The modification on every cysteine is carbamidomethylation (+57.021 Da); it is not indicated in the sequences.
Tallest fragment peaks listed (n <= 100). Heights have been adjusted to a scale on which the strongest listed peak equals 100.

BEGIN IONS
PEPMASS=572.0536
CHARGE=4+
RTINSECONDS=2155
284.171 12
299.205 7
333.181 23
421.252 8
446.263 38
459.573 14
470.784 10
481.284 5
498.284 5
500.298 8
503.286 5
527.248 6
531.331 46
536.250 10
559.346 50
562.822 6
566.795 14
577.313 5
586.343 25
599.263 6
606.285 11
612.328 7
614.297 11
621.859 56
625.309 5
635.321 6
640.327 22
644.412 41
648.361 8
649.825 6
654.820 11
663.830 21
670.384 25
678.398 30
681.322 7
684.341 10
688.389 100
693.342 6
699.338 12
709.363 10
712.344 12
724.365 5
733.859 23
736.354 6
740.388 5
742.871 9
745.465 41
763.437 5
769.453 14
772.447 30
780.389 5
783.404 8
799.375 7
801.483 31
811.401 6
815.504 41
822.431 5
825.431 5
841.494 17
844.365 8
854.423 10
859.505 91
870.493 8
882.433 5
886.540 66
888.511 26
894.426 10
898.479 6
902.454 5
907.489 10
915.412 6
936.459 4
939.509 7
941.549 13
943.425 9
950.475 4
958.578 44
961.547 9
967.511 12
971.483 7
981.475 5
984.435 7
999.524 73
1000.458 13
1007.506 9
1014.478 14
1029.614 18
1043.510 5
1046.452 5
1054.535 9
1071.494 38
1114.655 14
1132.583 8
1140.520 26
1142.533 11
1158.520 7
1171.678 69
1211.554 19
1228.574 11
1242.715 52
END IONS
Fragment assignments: 688.389 y6, 999.524 y10-17, 559.346 y5, 446.263 y4, 801.483 y7, 888.511 y8, 670.384 y6-18, 333.181 y3, 733.859 b17-18(2+), 663.830 b15(2+), 941.549 y9-18, 967.511 b10, 699.338 b16(2+), 654.820 b15-18(2+), 854.423 b9, 1054.535 b11, 742.871 b17(2+), 870.493 y8-18, 939.509 a10, 971.483 y20-17(2+), 612.328 b7-18, 635.321 b14(2+)
Candidate peptides:
#1 VGVAGVM[+15.9949]SHISTGGGASLELLEGK | strong, 90%
Share of listed intensity explained: 30%; Order not shown by the fragments: V1-H9, T12-G14, E22-K24

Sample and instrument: Organism: Arabidopsis thaliana. Conditions of this sample: strain: Col-0; time: 2.5 weeks growth; medium: soil, 16 hour photoperiod. Digestion of the proteins employed trypsin. Spectrometer: Q Exactive.